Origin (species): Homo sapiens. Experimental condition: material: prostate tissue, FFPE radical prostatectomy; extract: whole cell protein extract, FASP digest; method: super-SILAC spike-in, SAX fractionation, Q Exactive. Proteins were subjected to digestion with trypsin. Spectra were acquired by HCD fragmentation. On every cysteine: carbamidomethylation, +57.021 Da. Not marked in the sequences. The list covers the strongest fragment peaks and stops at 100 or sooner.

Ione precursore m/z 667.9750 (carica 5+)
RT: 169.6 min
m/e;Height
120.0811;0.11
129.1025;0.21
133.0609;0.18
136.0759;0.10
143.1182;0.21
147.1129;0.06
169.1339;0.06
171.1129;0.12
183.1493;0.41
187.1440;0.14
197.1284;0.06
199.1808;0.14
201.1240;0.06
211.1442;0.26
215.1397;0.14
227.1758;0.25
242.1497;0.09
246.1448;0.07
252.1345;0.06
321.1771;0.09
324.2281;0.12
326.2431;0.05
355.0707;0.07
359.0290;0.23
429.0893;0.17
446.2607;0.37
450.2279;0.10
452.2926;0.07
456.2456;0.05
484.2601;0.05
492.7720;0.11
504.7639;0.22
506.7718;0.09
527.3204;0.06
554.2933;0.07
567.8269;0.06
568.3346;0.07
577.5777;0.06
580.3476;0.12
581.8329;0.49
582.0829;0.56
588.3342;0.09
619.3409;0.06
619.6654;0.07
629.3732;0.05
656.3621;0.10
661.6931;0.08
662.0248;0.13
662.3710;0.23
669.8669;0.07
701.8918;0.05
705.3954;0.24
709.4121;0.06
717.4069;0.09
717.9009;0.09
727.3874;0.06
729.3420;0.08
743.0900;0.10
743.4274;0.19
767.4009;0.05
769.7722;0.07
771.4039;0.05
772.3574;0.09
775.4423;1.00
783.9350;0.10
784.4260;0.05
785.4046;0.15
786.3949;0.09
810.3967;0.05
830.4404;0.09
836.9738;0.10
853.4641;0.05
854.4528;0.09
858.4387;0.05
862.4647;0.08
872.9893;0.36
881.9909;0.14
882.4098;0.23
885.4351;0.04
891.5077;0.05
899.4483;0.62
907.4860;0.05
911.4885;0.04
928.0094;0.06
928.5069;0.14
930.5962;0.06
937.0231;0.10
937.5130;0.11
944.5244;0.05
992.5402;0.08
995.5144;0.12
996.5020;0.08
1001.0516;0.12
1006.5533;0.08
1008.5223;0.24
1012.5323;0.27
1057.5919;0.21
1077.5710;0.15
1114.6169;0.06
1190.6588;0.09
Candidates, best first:
1. GLDKLEENLPILQQPTEKVLADTKELVSSK [very strong]
Modified residues: none; Chemical formula: C147H251N37O50; Error: +4.5 ppm; Share of listed intensity explained: 53%; Source protein: Perilipin-3 (PLIN3, O60664); Position in protein: 99-128; Species: Homo sapiens; Order taken from the database: G1-L2, D3-L5, P15-E17, K18-V19, A21-D22, T23-K24, E25-V27
Matched peaks: {"y1": 147.1129, "y3": 321.1771, "y6": 662.3710, "y8": 891.5077, "y8^2": 446.2607, "y10": 1077.5710, "y11": 1190.6588, "y13^2": 709.4121, "y16^2": 872.9893, "y17^2": 937.0231, "y18^2": 1001.0516, "y19^2": 1057.5919, "y19^3": 705.3954, "y20^3": 743.0900, "y21^3": 775.4423, "b2": 171.1129, "b5": 527.3204, "b6": 656.3621, "b7": 785.4046, "b8": 899.4483, "b8^2": 450.2279, "b9": 1012.5323, "b9^2": 506.7718, "y1-H2O": 129.1025, "y17-H2O^2": 928.0094, "y17-NH3^2": 928.5069, "y18-NH3^2": 992.5402, "b7-H2O": 767.4009, "b9-NH3": 995.5144, "a2": 143.1182, "int. LP-CO": 183.1493, "int. IL-CO": 199.1808, "int. LP": 211.1442, "int. IL": 227.1758, "int. LQ": 242.1497, "int. LPI": 324.2281, "int. PTEK": 456.2456, "int. PILQQ": 580.3476, "y20^3 13C": 743.4274}